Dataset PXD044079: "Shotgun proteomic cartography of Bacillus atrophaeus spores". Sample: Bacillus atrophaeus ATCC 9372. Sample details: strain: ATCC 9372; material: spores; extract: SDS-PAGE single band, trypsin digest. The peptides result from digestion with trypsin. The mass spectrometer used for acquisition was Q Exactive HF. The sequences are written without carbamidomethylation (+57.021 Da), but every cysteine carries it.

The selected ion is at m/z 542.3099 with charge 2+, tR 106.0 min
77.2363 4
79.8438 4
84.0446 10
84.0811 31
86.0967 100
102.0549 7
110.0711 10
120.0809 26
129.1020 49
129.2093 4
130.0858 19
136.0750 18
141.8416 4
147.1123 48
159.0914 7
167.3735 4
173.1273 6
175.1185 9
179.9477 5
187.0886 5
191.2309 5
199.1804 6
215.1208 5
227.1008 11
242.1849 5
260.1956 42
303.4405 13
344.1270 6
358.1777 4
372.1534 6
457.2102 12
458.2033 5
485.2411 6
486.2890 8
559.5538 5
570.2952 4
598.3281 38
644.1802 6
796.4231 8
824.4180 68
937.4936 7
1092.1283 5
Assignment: M(ox)LE(-h2o)LLPEIK, 0.85
Modified residues: oxidation on M1 and dehydration on E3
Theoretical neutral mass: 1082.6046 Da
Mass error: +0.6 ppm
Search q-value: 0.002
From protein: Imidazolonepropionase (hutI, A0ABN3ZFY3)
Protein positions: 202-210
Organism: Bacillus atrophaeus
Precursor neutral mass: 1082.605 Da
Order taken from the database: M1-E3, P6-E7
Marked peaks: 84.0446 is immonium E-H2O | 84.0811 is immonium K-NH3 | 86.0967 is immonium L/I | 102.0549 is immonium E | 129.1020 is y1-H2O | 130.0858 is y1-NH3 | 147.1123 is y1 | 227.1008 is internal-PE | 242.1849 is y2-H2O | 260.1956 is y2 | 372.1534 is b3 | 485.2411 is b4 | 486.2890 is y4 | 598.3281 is b5 | 796.4231 is a7 | 824.4180 is b7 | 937.4936 is b8